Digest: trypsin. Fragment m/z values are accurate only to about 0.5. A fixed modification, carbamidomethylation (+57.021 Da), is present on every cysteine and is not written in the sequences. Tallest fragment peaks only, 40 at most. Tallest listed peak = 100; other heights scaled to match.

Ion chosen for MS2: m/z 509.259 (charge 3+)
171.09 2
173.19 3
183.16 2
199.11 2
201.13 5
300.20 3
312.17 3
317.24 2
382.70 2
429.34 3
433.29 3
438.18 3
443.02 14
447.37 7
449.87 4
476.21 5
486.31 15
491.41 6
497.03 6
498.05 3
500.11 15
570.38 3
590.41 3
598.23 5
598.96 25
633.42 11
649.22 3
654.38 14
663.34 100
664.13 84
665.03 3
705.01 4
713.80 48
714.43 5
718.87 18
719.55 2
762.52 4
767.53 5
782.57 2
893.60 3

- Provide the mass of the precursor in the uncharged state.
  The m/z less the proton mass (1.00728), all multiplied by 3, is 1524.755 Da.

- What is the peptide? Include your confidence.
  VTEGLQK[+8.0142]EFGEDR[+10.0083] (0.99)

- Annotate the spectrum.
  [(300.20, "y2"), (429.34, "y3"), (486.31, "y4"), (633.42, "y5"), (317.24, "y5 2+"), (762.52, "y6"), (449.87, "y7 2+"), (570.38, "y9 2+"), (598.96, "y10 2+"), (663.34, "y11 2+"), (443.02, "y11 3+"), (713.80, "y12 2+"), (201.13, "b2"), (500.11, "b5"), (893.60, "b8"), (447.37, "b8 2+"), (654.38, "y11-H2O 2+"), (183.16, "b2-H2O"), (312.17, "b3-H2O"), (173.19, "a2")]

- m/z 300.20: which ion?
  The ion at m/z 300.20 is y2, corresponding to the last 2 residues (DR), charge 1+.

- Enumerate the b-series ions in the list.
  b2, b5 and b8.

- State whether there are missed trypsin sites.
  It has none.